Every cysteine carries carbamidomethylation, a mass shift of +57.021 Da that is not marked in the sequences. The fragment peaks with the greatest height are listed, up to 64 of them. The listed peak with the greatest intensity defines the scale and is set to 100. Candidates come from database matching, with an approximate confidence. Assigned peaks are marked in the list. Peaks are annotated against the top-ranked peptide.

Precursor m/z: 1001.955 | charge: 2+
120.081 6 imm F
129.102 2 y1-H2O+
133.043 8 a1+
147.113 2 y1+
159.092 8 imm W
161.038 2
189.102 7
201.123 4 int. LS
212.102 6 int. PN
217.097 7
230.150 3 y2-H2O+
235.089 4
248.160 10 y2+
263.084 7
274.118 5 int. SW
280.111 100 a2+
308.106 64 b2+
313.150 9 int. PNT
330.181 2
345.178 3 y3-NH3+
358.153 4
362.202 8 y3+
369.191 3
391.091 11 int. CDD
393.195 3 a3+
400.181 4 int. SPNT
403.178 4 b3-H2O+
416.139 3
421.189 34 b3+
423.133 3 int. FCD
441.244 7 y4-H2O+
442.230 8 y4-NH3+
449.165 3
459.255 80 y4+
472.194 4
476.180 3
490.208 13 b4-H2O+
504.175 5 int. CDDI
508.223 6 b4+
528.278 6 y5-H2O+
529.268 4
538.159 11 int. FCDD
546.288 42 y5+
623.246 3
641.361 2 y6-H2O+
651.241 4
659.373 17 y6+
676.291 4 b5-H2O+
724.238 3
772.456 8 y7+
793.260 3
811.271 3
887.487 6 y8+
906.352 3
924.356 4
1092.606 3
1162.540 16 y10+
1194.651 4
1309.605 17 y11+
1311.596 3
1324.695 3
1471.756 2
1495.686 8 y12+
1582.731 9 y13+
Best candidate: CFLSWFCDDILSPNTK
Conf.: 99%
Modifications: only the fixed ones | Elemental formula: C90H131N21O27S2 | Calculated monoisotopic mass: 2001.8965 Da | Intensity explained: 86% | Cleavages seen: 13 of 15 | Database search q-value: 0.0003 | Stretches of unproven order: C1-F2, C7-D8

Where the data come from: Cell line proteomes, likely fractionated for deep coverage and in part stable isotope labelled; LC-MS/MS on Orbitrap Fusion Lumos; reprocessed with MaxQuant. Proteolysis: trypsin. MS used: Orbitrap Fusion Lumos.